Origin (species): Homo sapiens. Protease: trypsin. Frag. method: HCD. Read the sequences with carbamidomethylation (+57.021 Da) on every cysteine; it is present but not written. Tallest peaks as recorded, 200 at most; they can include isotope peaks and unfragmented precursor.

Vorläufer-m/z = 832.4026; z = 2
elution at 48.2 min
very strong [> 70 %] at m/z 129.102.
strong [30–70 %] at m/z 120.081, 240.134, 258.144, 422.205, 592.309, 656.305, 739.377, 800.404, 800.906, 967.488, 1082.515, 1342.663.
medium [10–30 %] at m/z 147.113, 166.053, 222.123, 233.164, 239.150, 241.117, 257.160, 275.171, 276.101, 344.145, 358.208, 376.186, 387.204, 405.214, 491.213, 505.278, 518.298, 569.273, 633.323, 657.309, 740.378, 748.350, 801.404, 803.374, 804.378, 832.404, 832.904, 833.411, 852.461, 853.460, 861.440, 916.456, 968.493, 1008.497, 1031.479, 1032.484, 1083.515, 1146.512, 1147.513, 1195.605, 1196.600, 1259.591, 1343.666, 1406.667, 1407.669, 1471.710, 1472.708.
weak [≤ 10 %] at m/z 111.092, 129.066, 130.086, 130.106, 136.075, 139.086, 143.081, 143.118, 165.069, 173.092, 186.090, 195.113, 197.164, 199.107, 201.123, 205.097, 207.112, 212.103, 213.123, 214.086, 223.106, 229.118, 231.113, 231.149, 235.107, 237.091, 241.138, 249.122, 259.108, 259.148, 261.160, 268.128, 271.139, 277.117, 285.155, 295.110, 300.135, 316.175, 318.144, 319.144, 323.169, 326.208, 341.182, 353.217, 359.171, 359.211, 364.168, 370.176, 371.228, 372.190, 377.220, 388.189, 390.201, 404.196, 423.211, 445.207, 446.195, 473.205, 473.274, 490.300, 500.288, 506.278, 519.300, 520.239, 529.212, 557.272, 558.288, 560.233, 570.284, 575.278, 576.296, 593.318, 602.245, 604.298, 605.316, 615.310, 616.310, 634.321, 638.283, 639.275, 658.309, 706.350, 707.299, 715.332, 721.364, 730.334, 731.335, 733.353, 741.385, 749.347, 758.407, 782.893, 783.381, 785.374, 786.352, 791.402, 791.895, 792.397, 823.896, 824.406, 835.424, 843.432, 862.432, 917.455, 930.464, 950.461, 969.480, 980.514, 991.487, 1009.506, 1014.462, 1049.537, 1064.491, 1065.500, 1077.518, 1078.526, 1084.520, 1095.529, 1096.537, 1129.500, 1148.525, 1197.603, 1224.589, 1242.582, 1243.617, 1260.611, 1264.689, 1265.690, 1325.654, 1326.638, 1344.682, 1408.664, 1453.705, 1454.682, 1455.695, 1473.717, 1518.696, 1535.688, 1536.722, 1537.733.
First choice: KEFLDDLFSFM(ox)QK [confident]
Chemical formula: C77H114N16O23S | Precursor mass error: -3.4 ppm | Neutral mass: 1662.791 Da
Labelled peaks:
F immonium	120.081
y1-H2O+	129.102
y1-NH3+	130.086
y1-H2O+ M+1	130.106
y1+	147.113
LD-CO internal	201.123
FS-CO internal	207.112
LD internal	229.118
FL-CO internal	233.164
FS internal	235.107
b2-H2O+	240.134
b2-NH3+	241.117
b2-H2O+ M+1	241.138
EF-CO internal	249.122
y2-H2O+	257.160
b2+	258.144
EF-H2O internal	259.108
b2+ M+1	259.148
FL internal	261.160
y2+	275.171
M(ox)Q internal	276.101
EF internal	277.117
FM(ox) internal	295.110
LDD internal	344.145
y3-CH4SO+	358.208
y3-CH4SO+ M+1	359.211
EFL-H2O internal	372.190
FLD internal	376.186
a3+	377.220
b3-H2O+	387.204
b3-NH3+	388.189
EFL internal	390.201
y3-H2O+	404.196
b3+	405.214
y3+	422.205
y3+ M+1	423.211
a4+	490.300
FLDD internal	491.213
b4-H2O+	500.288
y4-CH4SO+	505.278
y4-CH4SO+ M+1	506.278
b4+	518.298
b4+ M+1	519.300
FSFM(ox) internal	529.212
y4+	569.273
y5-CH4SO+	592.309
b5-H2O+	615.310
b5-H2O+ M+1	616.310
b5+	633.323
b5+ M+1	634.321
y5-NH3+	639.275
y5+	656.305
y5+ M+1	657.309
y5+ M+2	658.309
b6-H2O+	730.334
b6-H2O+ M+1	731.335
y6-CH4SO+	739.377
y6-CH4SO+ M+1	740.378
y6-CH4SO+ M+2	741.385
b6+	748.350
b6+ M+1	749.347
y6-H2O+	785.374
y6-NH3+	786.352
precursor-CH4SO++	800.404
precursor-CH4SO++ M+1	800.906
precursor-CH4SO++ M+2	801.404
y6+	803.374
y6+ M+1	804.378
precursor-NH3++	823.896
precursor++	832.404
precursor++ M+1	832.904
precursor++ M+2	833.411
b7-H2O+	843.432
y7-CH4SO+	852.461
y7-CH4SO+ M+1	853.460
b7+	861.440
y7+	916.456
y7+ M+1	917.455
y8-CH4SO+	967.488
y8-CH4SO+ M+1	968.493
b8-NH3+	991.487
b8+	1008.497
b8+ M+1	1009.506
y8-NH3+	1014.462
y8+	1031.479
y8+ M+1	1032.484
b9-H2O+	1077.518
b9-H2O+ M+1	1078.526
y9-CH4SO+	1082.515
y9-CH4SO+ M+1	1083.515
y9-CH4SO+ M+2	1084.520
b9+	1095.529
b9+ M+1	1096.537
y9-NH3+	1129.500
y9+	1146.512
y9+ M+1	1147.513
y9+ M+2	1148.525
b10-H2O+	1224.589
y10+	1259.591
y11-CH4SO+	1342.663
y11-CH4SO+ M+1	1343.666
y11+	1406.667
y11+ M+1	1407.669
y11+ M+2	1408.664
y12-CH4SO+	1471.710
y12-CH4SO+ M+1	1472.708
y12-CH4SO+ M+2	1473.717
y12-NH3+	1518.696
y12+	1535.688